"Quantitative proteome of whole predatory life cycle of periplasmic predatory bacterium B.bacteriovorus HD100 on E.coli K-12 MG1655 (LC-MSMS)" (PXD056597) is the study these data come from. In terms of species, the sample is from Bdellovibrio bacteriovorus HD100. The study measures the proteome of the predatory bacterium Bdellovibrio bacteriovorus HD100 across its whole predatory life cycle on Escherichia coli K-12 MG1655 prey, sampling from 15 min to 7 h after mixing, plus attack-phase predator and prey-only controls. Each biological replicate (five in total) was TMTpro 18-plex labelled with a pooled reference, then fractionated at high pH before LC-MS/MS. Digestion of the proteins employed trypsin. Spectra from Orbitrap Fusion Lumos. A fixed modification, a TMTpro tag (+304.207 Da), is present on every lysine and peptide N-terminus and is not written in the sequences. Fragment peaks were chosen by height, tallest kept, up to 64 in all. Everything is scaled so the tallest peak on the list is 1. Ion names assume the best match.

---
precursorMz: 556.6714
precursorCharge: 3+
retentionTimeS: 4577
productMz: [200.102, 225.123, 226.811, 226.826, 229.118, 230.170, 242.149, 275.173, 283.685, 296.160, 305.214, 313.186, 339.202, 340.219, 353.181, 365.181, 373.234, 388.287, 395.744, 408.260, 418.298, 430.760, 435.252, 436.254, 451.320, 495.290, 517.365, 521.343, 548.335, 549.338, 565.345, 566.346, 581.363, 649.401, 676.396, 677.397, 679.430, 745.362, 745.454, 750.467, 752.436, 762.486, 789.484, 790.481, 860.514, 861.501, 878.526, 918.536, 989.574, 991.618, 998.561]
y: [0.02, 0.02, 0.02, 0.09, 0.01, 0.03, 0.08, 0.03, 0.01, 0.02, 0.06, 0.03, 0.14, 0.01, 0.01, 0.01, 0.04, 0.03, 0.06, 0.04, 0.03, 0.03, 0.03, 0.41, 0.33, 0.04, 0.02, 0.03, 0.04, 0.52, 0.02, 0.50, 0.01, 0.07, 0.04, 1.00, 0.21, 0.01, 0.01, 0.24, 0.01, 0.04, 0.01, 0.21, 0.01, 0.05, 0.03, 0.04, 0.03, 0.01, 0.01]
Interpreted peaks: 451.320 (y_1 +K) | 566.346 (y_2 +D) | 679.430 (y_3 +L) | 340.219 (y_3^2) | 750.467 (y_4 +A) | 878.526 (y_5 +Q) | 991.618 (y_6 +I) | 436.254 (b_1 +M) | 549.338 (b_2 +I) | 677.397 (b_3 +Q) | 790.481 (b_4 +I) | 918.536 (b_5 +Q) | 989.574 (b_6 +A) | 548.335 (y_2-H2O) | 860.514 (y_5-H2O) | 861.501 (y_5-NH3) | 430.760 (y_5-H2O^2) | 408.260 (a_1) | 521.343 (a_2) | 649.401 (a_3) | 762.486 (a_4) | 200.102 (int QA) | 229.118 (int LD) | 242.149 (int IQ) | 313.186 (int IQA) | 305.214 (intact tag)
Best match: MIQIQALDK (high)
Modified residues: only the fixed ones; Molecular formula: C62[13C]14H132N14[15N]4O20S; Calculated monoisotopic mass: 1666.9937 Da; Precursor mass error: -0.8 ppm; Matched intensity: 84%; Bonds covered: 8 of 8; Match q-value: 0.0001; Order not fixed by the main ion series: none